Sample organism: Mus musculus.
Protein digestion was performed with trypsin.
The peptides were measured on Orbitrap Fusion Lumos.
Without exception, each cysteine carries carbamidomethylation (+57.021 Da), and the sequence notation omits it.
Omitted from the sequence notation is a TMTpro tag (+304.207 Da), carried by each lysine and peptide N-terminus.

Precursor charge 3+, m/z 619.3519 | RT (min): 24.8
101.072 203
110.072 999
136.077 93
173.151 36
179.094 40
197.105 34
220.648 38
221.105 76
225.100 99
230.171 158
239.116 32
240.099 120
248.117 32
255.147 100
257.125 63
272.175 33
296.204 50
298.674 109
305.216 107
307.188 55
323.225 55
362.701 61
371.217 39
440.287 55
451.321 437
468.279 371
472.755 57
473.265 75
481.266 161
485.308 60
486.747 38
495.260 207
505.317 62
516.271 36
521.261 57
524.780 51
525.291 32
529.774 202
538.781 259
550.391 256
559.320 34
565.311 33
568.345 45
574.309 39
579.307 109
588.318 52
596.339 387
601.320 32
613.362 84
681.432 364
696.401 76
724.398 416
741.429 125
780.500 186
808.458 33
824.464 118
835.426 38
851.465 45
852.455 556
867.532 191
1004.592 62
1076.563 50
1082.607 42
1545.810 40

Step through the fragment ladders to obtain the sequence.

The 3+ precursor ion, m/z 619.3519, has neutral mass 1855.034 Da.

For the y series, read from the C-terminus and start from water plus a proton (19.018):
y1 451.321: +432.303 = K(+304.21)
y2 550.391: +99.070 = V
y3 681.432: +131.041 = M
y4 780.500: +99.068 = V
y5 867.532: +87.032 = S
y6 1004.592: +137.060 = H
Beyond the last y ion, up to the whole peptide (MH+): 851.45 = a gap, left open

b ions in order from the N-terminus, measured from a proton (1.007):
b1 468.279: +467.272 = Y with the terminal +304.21
b2 596.339: +128.060 = Q
b3 724.398: +128.059 = Q
b4 852.455: +128.057 = Q

Sequence matched: YQQQHSVMVK (theoretical mass 1855.027 Da).

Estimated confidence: high, 99%
Interpreted peaks: [(101.072, "Q immonium"), (110.072, "H immonium"), (136.077, "Y immonium"), (197.105, "internal-HS-CO"), (225.100, "internal-HS"), (257.125, "internal-QQ"), (305.216, "whole tag"), (440.287, "a1"), (451.321, "y1"), (468.279, "b1"), (486.747, "b5-NH3²⁺"), (495.260, "b5²⁺"), (529.774, "b6-H2O²⁺"), (538.781, "b6²⁺"), (550.391, "y2"), (568.345, "a2"), (579.307, "b2-NH3"), (588.318, "b7²⁺"), (596.339, "b2"), (681.432, "y3"), (696.401, "a3"), (724.398, "b3"), (780.500, "y4"), (824.464, "a4"), (835.426, "b4-NH3"), (852.455, "b4"), (867.532, "y5"), (1004.592, "y6")]